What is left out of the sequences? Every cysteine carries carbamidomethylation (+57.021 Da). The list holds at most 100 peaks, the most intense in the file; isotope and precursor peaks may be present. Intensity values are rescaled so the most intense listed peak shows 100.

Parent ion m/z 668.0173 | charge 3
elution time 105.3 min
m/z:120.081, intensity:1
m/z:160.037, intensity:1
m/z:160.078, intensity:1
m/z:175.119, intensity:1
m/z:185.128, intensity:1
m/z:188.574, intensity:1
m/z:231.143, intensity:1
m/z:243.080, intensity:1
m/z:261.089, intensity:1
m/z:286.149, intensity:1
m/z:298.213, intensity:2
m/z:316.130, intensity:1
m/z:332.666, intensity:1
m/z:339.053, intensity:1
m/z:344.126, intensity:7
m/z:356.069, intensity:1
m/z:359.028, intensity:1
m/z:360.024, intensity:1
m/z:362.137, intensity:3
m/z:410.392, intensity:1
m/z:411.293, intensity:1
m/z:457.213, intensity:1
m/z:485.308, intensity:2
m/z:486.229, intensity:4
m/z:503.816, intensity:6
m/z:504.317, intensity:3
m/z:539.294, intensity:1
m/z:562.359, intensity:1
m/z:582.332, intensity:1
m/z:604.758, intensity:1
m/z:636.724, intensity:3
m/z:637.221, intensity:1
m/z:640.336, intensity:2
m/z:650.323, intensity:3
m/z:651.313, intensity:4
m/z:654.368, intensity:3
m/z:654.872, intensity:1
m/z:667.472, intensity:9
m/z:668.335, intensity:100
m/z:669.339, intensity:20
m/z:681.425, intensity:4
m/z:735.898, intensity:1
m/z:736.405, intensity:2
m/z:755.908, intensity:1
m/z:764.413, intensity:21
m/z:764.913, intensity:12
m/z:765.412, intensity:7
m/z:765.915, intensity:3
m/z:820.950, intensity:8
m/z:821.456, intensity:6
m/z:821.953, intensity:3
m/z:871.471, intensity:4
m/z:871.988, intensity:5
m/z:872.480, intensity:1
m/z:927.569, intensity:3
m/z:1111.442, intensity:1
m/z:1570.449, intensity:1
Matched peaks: y1 at 175.119 | int(LA) at 185.128 | b2-18 at 243.080 | b2 at 261.089 | b3-18 at 344.126 | b3 at 362.137 | b4-18 at 457.213 | y9^2 at 503.816 | y9^2 iso1 at 504.317 | y11^2 at 654.368 | y11^2 iso1 at 654.872 | y12^2 at 735.898 | y13^2 at 764.413 | y13^2 iso1 at 764.913 | y13^2 iso2 at 765.412 | y13^2 iso3 at 765.915 | y14^2 at 820.950 | y14^2 iso1 at 821.456 | y14^2 iso2 at 821.953 | y15^2 at 871.471
Match: [+42.0106]-SMTLGYWDIRGLAHAIR
Estimated probability: 0.90
Chemical formula: C90H140N26O24S | Monoisotopic mass: 2001.0255 Da | Intensity explained: 34% | Protein match: Glutathione S-transferase Mu 4 (GSTM4, Q03013) | Location: 2-18 | Protein's organism: Homo sapiens | Measured neutral mass: 2001.030 Da

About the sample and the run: This one is from Homo sapiens. Conditions of this sample: strain: HEK293; material: cells; method: affinity purification LC-MS/MS, Q Exactive. Peptides were generated by digestion with trypsin. Precursor fragmentation: HCD.